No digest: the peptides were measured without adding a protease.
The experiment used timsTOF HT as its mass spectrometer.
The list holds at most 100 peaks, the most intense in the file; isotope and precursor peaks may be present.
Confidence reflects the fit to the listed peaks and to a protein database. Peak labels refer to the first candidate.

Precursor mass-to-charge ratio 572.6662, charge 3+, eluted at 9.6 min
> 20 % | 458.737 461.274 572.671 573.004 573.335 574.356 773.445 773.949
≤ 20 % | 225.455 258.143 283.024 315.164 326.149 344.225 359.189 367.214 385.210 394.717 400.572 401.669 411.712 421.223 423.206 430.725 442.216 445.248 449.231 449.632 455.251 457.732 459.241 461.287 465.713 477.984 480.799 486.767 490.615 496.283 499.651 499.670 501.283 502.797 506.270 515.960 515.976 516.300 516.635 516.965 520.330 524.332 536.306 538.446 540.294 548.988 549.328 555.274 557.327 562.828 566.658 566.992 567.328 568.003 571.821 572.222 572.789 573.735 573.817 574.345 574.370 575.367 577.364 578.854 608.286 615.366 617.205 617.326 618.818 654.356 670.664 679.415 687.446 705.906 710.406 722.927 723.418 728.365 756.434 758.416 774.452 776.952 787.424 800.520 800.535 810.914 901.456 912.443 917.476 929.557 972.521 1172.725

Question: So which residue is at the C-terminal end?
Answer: K (lysine).

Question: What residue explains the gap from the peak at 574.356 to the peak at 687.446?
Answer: The distance between the peaks is 113.090, which fits the residue mass of leucine or isoleucine (L/I), 113.084.

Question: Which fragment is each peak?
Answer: 461.274 y4, 574.356 y5 +I, 687.446 y6 +L, 344.225 y6++, 800.520 y7 +L, 929.557 y8 +E, 615.366 y11++ +GDK, 679.415 y12++ +K, 722.927 y13++ +S, 773.445 y14++ +T, 548.988 y15+++ +V, 359.189 b4, 787.424 b8, 458.737 b9++ +E, 258.143 y2-H2O, 557.327 y5-NH3, 520.330 y9-H2O++, 385.210 b8-H2O++, 506.270 b10-H2O++, 562.828 b11-H2O++, 566.658 parent-H2O+++, 572.671 parent+++, 315.164 internal-GKE, 459.241 b9++ isotope, 549.328 y15+++ isotope, 566.992 parent-H2O+++ isotope, 567.328 parent-H2O+++ 2nd isotope, 573.004 parent+++ isotope, 573.335 parent+++ 2nd isotope, 773.949 y14++ isotope, 774.452 y14++ 2nd isotope

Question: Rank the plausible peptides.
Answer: AVTSKGDKELLIGKEK
Chance of being right: 99%